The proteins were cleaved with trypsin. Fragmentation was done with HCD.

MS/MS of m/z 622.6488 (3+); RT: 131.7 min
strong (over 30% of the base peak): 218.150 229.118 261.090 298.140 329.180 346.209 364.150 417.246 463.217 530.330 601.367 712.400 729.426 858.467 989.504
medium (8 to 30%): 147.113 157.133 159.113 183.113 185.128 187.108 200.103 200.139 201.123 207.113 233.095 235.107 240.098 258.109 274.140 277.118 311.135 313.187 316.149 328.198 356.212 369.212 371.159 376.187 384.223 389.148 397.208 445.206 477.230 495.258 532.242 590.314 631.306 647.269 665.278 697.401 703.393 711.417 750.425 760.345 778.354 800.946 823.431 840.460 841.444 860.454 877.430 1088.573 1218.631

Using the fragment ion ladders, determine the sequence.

Precursor (3+) at m/z 622.6488: neutral mass 1864.925 Da.

y fragments, read from the C-terminus, starting with one water and one proton (19.018):
y1 147.113: +128.095 = K
y2 218.150: +71.037 = A
y3 346.209: +128.059 = Q
y4 417.246: +71.037 = A
y5 530.330: +113.084 = L/I
y6 601.367: +71.037 = A
y7 729.426: +128.059 = Q
y8 858.467: +129.041 = E
y9 989.504: +131.037 = M
y10 1088.573: +99.069 = V
From: last y ion; to: whole peptide (MH+); difference: 777.36 = unidentified residues

b ladder, starting at 1.007 for a proton, read from the N-terminus:
b2 229.118: +228.111 = a gap that could be D + L/I, or E + V, or M + P
b3 316.149: +87.031 = S
b? 778.354: +462.205 = unidentified residues
b? 877.430: +99.076 = V

Combined: [gap 228.111]S[gap 462.205]VMEQALAQAK. These steps give only the mass of each gap. L is written for L/I.

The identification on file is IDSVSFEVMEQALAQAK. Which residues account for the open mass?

228.111 Da is ID, whose residues add up to 228.111.
462.205 Da is VSFE, whose residues add up to 462.211.
Whole peptide: calculated 1864.924 Da, measured 1864.925.

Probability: 99%
Annotated peaks: 147.113 (y1), 157.133 (internal-AL-CO), 159.113 (internal-SV-CO), 185.128 (internal-AL), 187.108 (internal-SV), 200.103 (internal-QA), 200.139 (y2-H2O), 201.123 (a2), 207.113 (internal-SF-CO), 218.150 (y2), 229.118 (b2), 233.095 (internal-ME-CO), 235.107 (internal-SF), 240.098 (internal-EQ-H2O), 258.109 (internal-EQ), 261.090 (internal-ME), 274.140 (internal-SVS), 277.118 (internal-FE), 298.140 (b3-H2O), 313.187 (internal-QAL), 316.149 (b3), 328.198 (y3-H2O), 329.180 (y3-NH3), 346.209 (y3), 364.150 (internal-SFE), 376.187 (internal-FEV), 384.223 (internal-QALA), 389.148 (internal-MEQ), 397.208 (b4-H2O), 417.246 (y4), 463.217 (internal-VSFE), 495.258 (y9++), 530.330 (y5), 601.367 (y6), 631.306 (b6-H2O), 712.400 (y7-NH3), 729.426 (y7), 760.345 (b7-H2O), 778.354 (b7), 840.460 (y8-H2O), 841.444 (y8-NH3), 858.467 (y8), 877.430 (b8), 989.504 (y9), 1088.573 (y10)